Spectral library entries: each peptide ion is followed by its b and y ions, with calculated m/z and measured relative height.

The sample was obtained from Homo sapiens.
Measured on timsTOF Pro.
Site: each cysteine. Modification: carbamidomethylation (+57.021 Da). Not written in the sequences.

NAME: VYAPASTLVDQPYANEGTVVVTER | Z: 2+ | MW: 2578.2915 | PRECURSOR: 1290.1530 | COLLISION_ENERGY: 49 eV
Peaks
[334.176,41] b3
[405.209,73] y3
[504.278,100] y4
[589.298,56] b6
[603.346,68] y5
[690.346,89] b7
[702.414,41] y6
[803.430,77] b8
[803.462,42] y7
[860.484,34] y8
[902.498,41] b9
[989.526,52] y9
[1017.525,26] b10
[1103.569,38] y10
[1145.584,41] b11
[1434.722,32] y13
[1677.808,25] y15

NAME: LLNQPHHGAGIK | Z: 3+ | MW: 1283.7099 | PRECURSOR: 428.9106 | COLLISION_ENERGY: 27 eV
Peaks
[260.197,53] y2
[317.218,67] y3
[360.201,79] y7++
[388.255,41] y4
[445.277,47] y5
[469.277,66] b4
[582.336,51] y6
[586.320,100] y11++
[703.389,22] b6
[719.395,99] y7
[816.448,57] y8
[944.506,40] y9
[1025.528,19] b10
[1058.549,11] y10

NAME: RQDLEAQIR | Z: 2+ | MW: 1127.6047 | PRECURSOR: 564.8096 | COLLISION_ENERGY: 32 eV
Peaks
[400.194,43] b3
[487.299,33] y4
[513.278,54] b4
[616.341,46] y5
[642.321,36] b5
[713.358,72] b6
[729.425,100] y6
[841.416,15] b7
[844.452,54] y7
[954.500,26] b8
[972.511,99] y8

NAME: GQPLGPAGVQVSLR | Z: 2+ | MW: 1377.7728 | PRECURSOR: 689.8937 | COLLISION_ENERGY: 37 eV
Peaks
[283.140,22] b3
[375.235,14] y3
[396.224,21] b4
[453.246,24] b5
[474.303,23] y4
[602.362,32] y5
[621.336,11] b7
[701.430,2] y6
[758.452,49] y7
[829.489,20] y8
[926.542,62] y9
[983.563,100] y10
[1096.647,26] y11
[1193.700,25] y12
[1204.668,9] b13

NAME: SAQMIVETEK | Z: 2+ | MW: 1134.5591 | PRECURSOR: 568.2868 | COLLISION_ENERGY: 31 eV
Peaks
[287.135,62] b3
[377.203,60] y3
[418.175,41] b4
[506.246,33] y4
[605.314,99] y5
[718.398,62] y6
[759.371,11] b7
[849.439,100] y7
[860.418,67] b8
[977.497,34] y8
[1048.534,33] y9

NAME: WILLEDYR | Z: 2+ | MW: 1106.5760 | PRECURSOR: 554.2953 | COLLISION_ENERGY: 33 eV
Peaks
[338.182,77] y2
[413.255,73] b3
[582.252,44] y4
[695.336,100] y5
[808.420,72] y6
[921.504,29] y7

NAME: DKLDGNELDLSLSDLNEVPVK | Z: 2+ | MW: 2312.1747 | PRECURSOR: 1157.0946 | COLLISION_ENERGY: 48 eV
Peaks
[442.302,46] y4
[472.240,100] b4
[798.472,53] y7
[1000.531,98] y9
[1113.542,40] b10
[1113.615,55] y10
[1200.647,76] y11
[1313.731,82] y12

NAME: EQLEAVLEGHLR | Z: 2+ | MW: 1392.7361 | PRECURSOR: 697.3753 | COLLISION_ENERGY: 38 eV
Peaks
[258.108,100] b2
[371.193,61] b3
[425.262,81] y3
[482.283,80] y4
[571.272,47] b5
[611.326,83] y5
[724.410,83] y6
[823.478,47] y7
[894.516,35] y8
[1023.558,48] y9
[1136.642,46] y10

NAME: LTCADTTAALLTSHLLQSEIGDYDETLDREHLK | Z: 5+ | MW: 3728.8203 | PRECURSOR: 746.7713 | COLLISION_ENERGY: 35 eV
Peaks
[375.170,74] b3
[446.207,69] b4
[506.283,33] y8++
[561.234,73] b5
[570.804,100] y9++
[662.281,64] b6
[682.399,62] y5
[709.849,100] y11++
[728.859,29] b14++
[763.329,61] b7
[767.363,66] y12++
[795.873,91] y13++
[841.943,18] b16++
[852.415,60] y14++
[905.403,15] b9
[910.510,78] y7
[949.488,81] b18++
[960.453,65] y16++
[1024.482,78] y17++
[1081.024,62] y18++
[1295.621,33] b24++

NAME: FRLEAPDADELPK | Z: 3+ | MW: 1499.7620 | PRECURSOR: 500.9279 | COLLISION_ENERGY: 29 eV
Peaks
[244.166,29] y2
[304.177,47] b2
[357.250,65] y3
[417.261,53] b3
[442.722,62] y8++
[486.292,36] y4
[546.303,100] b4
[601.319,42] y5
[617.341,82] b5
[672.356,22] y6
[787.383,73] y7
[829.420,79] b7
[884.436,39] y8
[1015.484,51] b9
[1084.516,21] y10

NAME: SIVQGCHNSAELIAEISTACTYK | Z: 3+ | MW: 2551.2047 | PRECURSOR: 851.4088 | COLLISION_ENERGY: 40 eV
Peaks
[428.250,56] b4
[448.706,50] b8++
[527.740,36] b10++
[571.254,49] y4
[592.262,60] b11++
[642.292,38] y5
[648.804,97] b12++
[705.346,45] b13++
[740.864,46] b14++
[743.339,100] y6
[749.877,58] y13++
[782.361,19] b7
[805.386,89] b15++
[830.371,56] y7
[896.404,5] b8
[943.455,40] y8
[983.436,26] b9
[1054.474,64] b10
[1071.501,45] b20++
[1072.498,35] y9
[1143.535,13] y10
[1183.516,25] b11
[1256.619,32] y11
[1296.600,75] b12
[1409.684,70] b13

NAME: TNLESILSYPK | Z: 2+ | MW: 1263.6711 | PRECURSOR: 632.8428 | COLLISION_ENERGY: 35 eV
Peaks
[216.098,32] b2
[244.166,60] y2
[329.182,29] b3
[407.229,46] y3
[458.225,55] b4
[494.261,80] y4
[545.257,38] b5
[607.345,61] y5
[658.341,41] b6
[720.429,78] y6
[771.425,17] b7
[807.461,100] y7
[858.457,12] b8
[936.504,93] y8
[1049.588,65] y9
[1163.631,61] y10

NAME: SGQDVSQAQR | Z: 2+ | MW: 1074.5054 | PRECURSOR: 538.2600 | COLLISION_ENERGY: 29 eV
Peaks
[303.178,44] y2
[374.215,66] y3
[388.146,22] b4
[502.273,44] y4
[589.305,100] y5
[688.374,79] y6
[803.401,87] y7